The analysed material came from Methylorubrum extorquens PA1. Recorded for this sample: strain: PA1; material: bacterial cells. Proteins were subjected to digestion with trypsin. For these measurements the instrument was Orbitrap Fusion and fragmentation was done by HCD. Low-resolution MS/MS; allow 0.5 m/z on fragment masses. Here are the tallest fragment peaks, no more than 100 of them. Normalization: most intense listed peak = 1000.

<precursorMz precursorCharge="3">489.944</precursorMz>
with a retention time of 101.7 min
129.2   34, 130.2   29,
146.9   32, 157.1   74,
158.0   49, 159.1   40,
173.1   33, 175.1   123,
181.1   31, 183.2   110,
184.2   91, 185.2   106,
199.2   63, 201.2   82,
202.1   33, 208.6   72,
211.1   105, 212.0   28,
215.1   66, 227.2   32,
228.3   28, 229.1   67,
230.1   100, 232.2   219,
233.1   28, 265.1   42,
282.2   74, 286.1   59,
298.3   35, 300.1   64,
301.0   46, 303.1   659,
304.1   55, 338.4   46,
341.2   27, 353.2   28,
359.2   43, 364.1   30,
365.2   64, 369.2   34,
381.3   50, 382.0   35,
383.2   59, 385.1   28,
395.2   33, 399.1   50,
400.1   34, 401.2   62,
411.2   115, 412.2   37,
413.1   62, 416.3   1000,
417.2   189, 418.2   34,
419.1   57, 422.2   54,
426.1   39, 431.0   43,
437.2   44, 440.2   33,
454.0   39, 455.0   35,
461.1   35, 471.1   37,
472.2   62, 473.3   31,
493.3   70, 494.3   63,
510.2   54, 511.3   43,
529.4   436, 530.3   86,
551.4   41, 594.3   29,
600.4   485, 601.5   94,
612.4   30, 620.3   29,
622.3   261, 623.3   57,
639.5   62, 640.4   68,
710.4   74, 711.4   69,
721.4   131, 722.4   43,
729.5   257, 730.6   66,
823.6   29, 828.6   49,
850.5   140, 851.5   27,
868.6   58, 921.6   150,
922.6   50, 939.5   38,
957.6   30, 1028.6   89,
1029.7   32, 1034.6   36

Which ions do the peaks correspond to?
175.1 (y1), 232.2 (y2), 303.1 (y3), 416.3 (y4), 529.4 (y5), 600.4 (y6), 729.5 (y7), 957.6 (y9), 1028.6 (y10), 230.1 (b3), 440.2 (b5), 640.4 (b7), 422.2 (b5-18), 493.3 (b6-18), 622.3 (b7-18), 721.4 (b8-18), 850.5 (b9-18), 921.6 (b10-18), 417.2 (y4 isotope), 530.3 (y5 isotope), 601.5 (y6 isotope), 623.3 (b7-18 isotope), 722.4 (b8-18 isotope), 730.6 (y7 isotope), 851.5 (b9-18 isotope), 922.6 (b10-18 isotope), 1029.7 (y10 isotope)

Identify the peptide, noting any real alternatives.
AGTPLAEVEALLAGR
Confidence: 99%
Close rivals: none

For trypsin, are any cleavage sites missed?
Zero.